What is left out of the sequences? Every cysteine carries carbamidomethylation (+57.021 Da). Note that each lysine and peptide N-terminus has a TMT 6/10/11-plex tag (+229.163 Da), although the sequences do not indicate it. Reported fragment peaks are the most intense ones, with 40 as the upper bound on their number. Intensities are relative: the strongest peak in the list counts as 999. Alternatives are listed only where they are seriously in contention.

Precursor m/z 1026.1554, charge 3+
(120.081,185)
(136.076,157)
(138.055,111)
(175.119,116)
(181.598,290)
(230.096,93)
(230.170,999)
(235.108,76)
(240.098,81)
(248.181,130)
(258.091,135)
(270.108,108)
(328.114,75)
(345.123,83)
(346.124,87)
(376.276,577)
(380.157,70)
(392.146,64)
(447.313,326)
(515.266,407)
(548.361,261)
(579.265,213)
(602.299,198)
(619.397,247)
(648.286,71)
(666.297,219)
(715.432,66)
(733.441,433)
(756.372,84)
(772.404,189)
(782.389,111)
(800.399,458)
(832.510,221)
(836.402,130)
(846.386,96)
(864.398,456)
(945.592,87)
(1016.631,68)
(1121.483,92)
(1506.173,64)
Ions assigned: [(376.28, "y1"), (447.31, "y2"), (548.36, "y3"), (619.40, "y4"), (733.44, "y5"), (832.51, "y6"), (945.59, "y7"), (1016.63, "y8"), (579.27, "b3"), (666.30, "b4"), (864.40, "b6"), (1121.48, "b8"), (715.43, "y5-H2O"), (515.27, "b3-CH4SO"), (602.30, "b4-CH4SO"), (648.29, "b4-H2O"), (800.40, "b6-CH4SO"), (846.39, "b6-H2O"), (836.40, "a6"), (230.10, "PC-CO internal"), (235.11, "SF internal"), (258.09, "PC internal"), (328.11, "EDT-H2O internal"), (345.12, "PCS internal"), (346.12, "EDT internal"), (392.15, "FED internal"), (120.08, "imm. F"), (230.17, "cleaved tag")]
Proposed sequence: M[Oxidation]SDSPTPCSGSSFEDTEALVNATAK, very strong, 99%
Modifications: oxidation on M1
Theoretical neutral mass: 3075.4418 Da
Intensity explained: 81%
Bonds covered: 12 of 24
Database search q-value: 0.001
From protein: Transforming, acidic coiled-coil containing protein 2 (Tacc2, A0A0G2K598)
Location: 2492-2516
Protein's organism: Rattus norvegicus
Precursor neutral mass: 3075.444 Da

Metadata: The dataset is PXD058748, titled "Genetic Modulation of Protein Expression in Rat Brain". Sample species: Rattus norvegicus. The sample: material: whole brain. The sample was digested using trypsin. Fragment spectra were generated by HCD and measured on Orbitrap Fusion.